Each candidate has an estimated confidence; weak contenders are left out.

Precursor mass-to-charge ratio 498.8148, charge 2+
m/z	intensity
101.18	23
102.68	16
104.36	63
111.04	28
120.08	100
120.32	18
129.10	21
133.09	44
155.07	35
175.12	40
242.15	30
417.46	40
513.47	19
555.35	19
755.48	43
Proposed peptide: LQSLGLPLR - 90%
Modified residues: none
Mass error: +2.3 ppm
Explained intensity: 24%
Taxon: Bordetella bronchiseptica
Order not fixed by the main ion series: L1-Q2, S3-L4, G5-L8
Marked peaks:
175.12 → y1
242.15 → b2
555.35 → y5
755.48 → y7

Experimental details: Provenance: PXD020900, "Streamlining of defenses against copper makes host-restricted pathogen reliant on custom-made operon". Sample: Bordetella bronchiseptica. Peptides were generated by digestion with trypsin. These spectra were measured on Q Exactive.